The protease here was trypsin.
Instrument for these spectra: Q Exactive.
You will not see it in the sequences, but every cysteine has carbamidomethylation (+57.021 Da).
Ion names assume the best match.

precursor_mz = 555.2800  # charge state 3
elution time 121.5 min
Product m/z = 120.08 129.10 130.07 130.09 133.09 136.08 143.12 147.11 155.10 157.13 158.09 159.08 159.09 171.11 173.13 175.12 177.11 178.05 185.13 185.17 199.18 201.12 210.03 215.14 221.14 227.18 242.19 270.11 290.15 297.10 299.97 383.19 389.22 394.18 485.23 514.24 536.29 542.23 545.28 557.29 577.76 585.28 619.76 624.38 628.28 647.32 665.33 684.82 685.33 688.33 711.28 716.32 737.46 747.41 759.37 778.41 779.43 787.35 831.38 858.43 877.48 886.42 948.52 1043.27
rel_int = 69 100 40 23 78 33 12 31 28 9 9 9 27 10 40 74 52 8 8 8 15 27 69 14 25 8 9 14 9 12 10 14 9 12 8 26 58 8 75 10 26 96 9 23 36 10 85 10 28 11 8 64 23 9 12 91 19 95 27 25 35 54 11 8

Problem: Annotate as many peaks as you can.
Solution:
| m/z | ion |
|---|---|
| 175.12 | y1+ |
| 290.15 | y2+ |
| 389.22 | y3+ |
| 536.29 | y4+ |
| 665.33 | y5+ |
| 778.41 | y6+ |
| 877.48 | y7+ |
| 948.52 | y8+ |
| 514.24 | b5+ |
| 585.28 | b6+ |
| 716.32 | b7+ |
| 787.35 | b8+ |
| 394.18 | b8++ |
| 886.42 | b9+ |
| 158.09 | y1-NH3+ |
| 647.32 | y5-H2O+ |
| 858.43 | a9+ |
| 143.12 | internal AV-CO |
| 171.11 | internal AV |
| 120.08 | immonium F |

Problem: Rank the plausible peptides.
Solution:
* RGDNAAMAVIEFVDR (very strong, 99%)

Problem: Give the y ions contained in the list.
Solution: y1, y2, y3, y4, y5, y6, y7 and y8.

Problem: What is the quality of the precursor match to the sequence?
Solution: Error +2.0 ppm vs. calculated m/z 555.2789.

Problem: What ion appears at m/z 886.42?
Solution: The ion at m/z 886.42 is b9+, corresponding to the first 9 residues (RGDNAAMAV), charge 1+.